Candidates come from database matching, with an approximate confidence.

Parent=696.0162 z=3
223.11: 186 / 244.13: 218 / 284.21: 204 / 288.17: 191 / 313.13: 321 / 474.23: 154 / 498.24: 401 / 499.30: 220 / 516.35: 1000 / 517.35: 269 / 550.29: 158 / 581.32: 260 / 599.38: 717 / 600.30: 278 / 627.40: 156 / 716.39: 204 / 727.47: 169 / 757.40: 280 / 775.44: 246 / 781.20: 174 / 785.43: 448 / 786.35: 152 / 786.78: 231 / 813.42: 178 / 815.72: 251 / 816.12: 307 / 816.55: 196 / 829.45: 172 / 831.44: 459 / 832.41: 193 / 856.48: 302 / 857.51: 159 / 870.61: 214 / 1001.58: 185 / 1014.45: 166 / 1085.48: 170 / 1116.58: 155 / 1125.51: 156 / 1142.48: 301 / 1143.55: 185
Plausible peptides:
- RAQAATWANDGLDAEPSKGK (confidence 99%)
Modifications: none
Formula: C88H140N28O31
Precursor error: +1.4 ppm
Bond coverage: 10 of 19
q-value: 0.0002
Protein: Probable RNA-binding protein 19 (RBM19, Q9Y4C8)
Organism: Homo sapiens
Measured neutral mass: 2085.027 Da
Residues the ladder does not order: R1-A5, A14-E15, P16-K20
Fragment ions: y5 at 516.35; b6 at 599.38; y8 at 831.44; b7 at 785.43; b5 at 498.24; b8 at 856.48; b11 at 1142.48; a7 at 757.40; b6 M+1 at 600.30; y5 M+1 at 517.35; b6-H2O at 581.32; y7 at 716.39; y8 M+1 at 832.41; y10 at 1001.58; b11 M+1 at 1143.55; y8-H2O at 813.42; b10 at 1085.48; b8 M+1 at 857.51; y6-H2O at 627.40; b11-NH3 at 1125.51; y11 at 1116.58; b7 M+1 at 786.35

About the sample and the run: Species sampled: Homo sapiens. Experimental condition: strain: HEK293A; material: cells; genotype: co-transfected NTD-RRP1B and CTD-PP1g split TurboID; treatment: biotin labeling; time: 4 h biotin labeling; extract: streptavidin affinity purification, on-bead digestion. Proteolysis: trypsin. These are HCD spectra acquired on LTQ Orbitrap. The fragment scans are low resolution (about ±0.5 m/z).